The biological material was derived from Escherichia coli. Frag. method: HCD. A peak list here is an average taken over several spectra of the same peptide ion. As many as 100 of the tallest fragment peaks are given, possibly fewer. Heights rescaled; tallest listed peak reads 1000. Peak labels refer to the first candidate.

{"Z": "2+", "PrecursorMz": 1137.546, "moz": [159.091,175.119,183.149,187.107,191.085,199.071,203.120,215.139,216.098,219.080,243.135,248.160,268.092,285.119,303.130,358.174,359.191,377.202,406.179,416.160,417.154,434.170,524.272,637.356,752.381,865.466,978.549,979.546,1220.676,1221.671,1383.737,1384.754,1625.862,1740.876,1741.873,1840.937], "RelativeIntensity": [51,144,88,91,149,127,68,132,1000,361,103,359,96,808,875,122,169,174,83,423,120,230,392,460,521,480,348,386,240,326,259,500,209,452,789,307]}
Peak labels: y2 (248.160) | y3 (377.202) | y4 (524.272) | y5 (637.356) | y6 (752.381) | y7 (865.466) | y8 (978.549) | y10 (1220.676) | y11 (1383.737) | b2 (216.098) | b3 (303.130) | b4 (434.170) | y3-H2O (359.191) | b2-NH3 (199.071) | b3-H2O (285.119) | b4-H2O (416.160) | a4 (406.179) | internal SM-CO (191.085) | internal EL-CO (215.139) | internal SM (219.080) | internal EL (243.135) | y8 isotope (979.546) | y10 isotope (1221.671)
Best match: SQSMVDGN[+0.9840]AYELLLDLFETK
Match probability: 0.99
Runners-up: n/a
Molecular formula: C100H156N22O36S; Monoisotopic mass: 2273.0773 Da; Matched intensity: 73%; Backbone bonds with an ion: 12 of 19; From protein: Magnesium transport protein CorA (corA, P0ABI4); Protein positions: 121-140; Taxon: Escherichia coli; Order not shown by the fragments: S1-Q2, V5-A9, E11-L12, T19-K20